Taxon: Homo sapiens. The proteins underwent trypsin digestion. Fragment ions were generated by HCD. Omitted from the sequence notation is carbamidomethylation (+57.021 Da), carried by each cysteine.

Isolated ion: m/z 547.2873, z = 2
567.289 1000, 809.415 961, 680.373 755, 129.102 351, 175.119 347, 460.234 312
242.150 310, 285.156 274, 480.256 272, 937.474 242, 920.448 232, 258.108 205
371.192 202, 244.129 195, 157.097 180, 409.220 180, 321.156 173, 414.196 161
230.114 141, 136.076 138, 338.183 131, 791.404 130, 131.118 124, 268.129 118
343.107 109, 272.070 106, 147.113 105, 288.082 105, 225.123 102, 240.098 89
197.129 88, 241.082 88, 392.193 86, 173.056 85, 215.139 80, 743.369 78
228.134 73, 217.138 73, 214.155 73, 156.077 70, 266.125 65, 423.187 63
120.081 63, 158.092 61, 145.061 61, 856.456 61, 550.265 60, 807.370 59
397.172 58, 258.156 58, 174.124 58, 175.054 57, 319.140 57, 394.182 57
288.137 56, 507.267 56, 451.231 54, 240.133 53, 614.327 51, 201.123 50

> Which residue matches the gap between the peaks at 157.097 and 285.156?
For a gap of 128.059, the match is glutamine (Q), with residue mass 128.059.

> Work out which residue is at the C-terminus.
Arginine, written R.

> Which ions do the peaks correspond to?
y1 = 175.119; y2 = 338.183; y3 = 409.220; y4 = 480.256; y5 = 567.289; y6 = 680.373; y7 = 809.415; y8 = 937.474; b1 = 157.097; b2 = 285.156; b3 = 414.196; y1-NH3 = 158.092; y2-NH3 = 321.156; y3-NH3 = 392.193; y5-NH3 = 550.265; y7-H2O = 791.404; y8-NH3 = 920.448; y8-H2O++ = 460.234; b2-NH3 = 268.129; b3-NH3 = 397.172; a1 = 129.102; int. LS = 201.123; int. SAA = 230.114; int. QE-H2O = 240.098; int. QE = 258.108; int. QEL = 371.192; Imm-Y = 136.076

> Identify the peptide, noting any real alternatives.
(+43.01)-LQELSAAYR
Chance of being right: 99%

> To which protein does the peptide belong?
mRNA (2'-O-methyladenosine-N(6)-)-methyltransferase (PCIF1, Q9H4Z3), residues 660 to 668.

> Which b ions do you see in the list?
b1, b2 and b3.

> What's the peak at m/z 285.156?
You are looking at b2 at m/z 285.156, which corresponds to the first 2 residues (LQ), charge 1+.